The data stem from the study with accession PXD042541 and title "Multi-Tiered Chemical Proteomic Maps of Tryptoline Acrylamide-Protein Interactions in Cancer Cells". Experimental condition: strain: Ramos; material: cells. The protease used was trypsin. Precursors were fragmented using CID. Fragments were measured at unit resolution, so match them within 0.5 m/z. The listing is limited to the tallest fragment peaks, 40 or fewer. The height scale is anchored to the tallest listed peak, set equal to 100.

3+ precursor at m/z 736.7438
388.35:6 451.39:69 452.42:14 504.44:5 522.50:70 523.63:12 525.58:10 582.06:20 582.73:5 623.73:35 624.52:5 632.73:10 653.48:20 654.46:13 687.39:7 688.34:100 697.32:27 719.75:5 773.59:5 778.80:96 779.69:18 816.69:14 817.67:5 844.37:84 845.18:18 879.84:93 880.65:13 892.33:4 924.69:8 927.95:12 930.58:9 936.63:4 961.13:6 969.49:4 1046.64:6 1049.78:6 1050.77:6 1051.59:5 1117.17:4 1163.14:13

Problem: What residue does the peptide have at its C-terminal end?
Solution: Lysine, written K.

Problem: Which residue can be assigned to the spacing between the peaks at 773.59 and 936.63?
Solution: It works out to 163.04, which fits tyrosine (Y) (residue mass 163.06).

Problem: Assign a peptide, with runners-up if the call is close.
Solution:
#1 (+304.21)-EEPIYIITEYMAK(+304.21), confident

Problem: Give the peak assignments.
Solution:
* 451.39 = y(1)
* 452.42 = y(1) M+1
* 504.44 = y(2)-H2O
* 522.50 = y(2)
* 523.63 = y(2) M+1
* 525.58 = b(6)^2
* 582.06 = b(7)^2
* 623.73 = b(8)-H2O^2
* 632.73 = b(8)^2
* 653.48 = y(3)
* 688.34 = b(9)-H2O^2
* 697.32 = b(9)^2
* 773.59 = b(4)
* 778.80 = b(10)^2
* 816.69 = y(4)
* 817.67 = y(4) M+1
* 844.37 = b(11)^2
* 879.84 = b(12)^2
* 936.63 = b(5)
* 1046.64 = y(6)
* 1049.78 = b(6)

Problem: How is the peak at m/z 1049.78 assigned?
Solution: Identity of m/z 1049.78: b(6) - the first 6 residues (EEPIYI), charge 1+.

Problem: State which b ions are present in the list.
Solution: b4, b5, b6, b7, b8, b9, b10, b11 and b12.